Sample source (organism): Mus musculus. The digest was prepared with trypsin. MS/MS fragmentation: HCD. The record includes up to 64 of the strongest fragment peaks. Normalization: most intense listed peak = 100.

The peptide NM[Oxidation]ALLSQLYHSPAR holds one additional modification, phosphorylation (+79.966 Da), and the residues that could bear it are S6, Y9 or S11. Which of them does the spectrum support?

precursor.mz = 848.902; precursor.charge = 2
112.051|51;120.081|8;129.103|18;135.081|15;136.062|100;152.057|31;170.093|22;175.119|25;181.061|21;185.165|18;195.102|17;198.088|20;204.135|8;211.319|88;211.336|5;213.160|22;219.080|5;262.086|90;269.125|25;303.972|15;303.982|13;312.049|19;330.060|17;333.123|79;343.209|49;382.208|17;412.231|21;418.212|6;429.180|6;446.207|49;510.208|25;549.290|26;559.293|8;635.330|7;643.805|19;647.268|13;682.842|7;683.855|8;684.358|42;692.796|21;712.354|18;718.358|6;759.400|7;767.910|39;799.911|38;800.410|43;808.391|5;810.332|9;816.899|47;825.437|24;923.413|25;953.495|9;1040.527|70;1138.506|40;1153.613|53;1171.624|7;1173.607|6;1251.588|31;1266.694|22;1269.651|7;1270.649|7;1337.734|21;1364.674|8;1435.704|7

The site is S11, that is, NM[Oxidation]ALLSQLYHS[Phospho]PAR. With the modification on S11 there is a fit to y4 at 510.208 and y5 at 647.268; with it on Y9 there is not. There is a fit between y4 at 510.208, y5 at 647.268 and y7 at 923.413 and S11, and none between y4 at 510.208, y5 at 647.268 and y7 at 923.413 and S6.

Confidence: firm
What each peak is: y1 +R = 175.119; y3 +PA = 343.209; y4 +S[Phospho] = 510.208; y5 +H = 647.268; y6 +Y = 810.332; y7 +L = 923.413; y9 +SQ = 1138.506; y10 +L = 1251.588; y11 +L = 1364.674; y11++ = 682.842; y12 +A = 1435.704; y12++ = 718.358; b2 +NM[Oxidation] = 262.086; b3 +A = 333.123; b4 +L = 446.207; b5 +L = 559.293; y4-H3PO4 = 412.231; y5-H3PO4 = 549.290; y6-H3PO4 = 712.354; y7-H3PO4 = 825.437; y8-H3PO4 = 953.495; y9-H3PO4 = 1040.527; y10-H3PO4 = 1153.613; y11-H3PO4 = 1266.694; y12-H3PO4 = 1337.734; b2-CH4SO = 198.088; b3-CH4SO = 269.125; b4-CH4SO = 382.208; b4-NH3 = 429.180; a4 = 418.212; prec-H3PO4++ = 799.911; prec-CH4SO++ = 816.899; M[Oxidation]A internal = 219.080; prec-H3PO4++ 13C = 800.410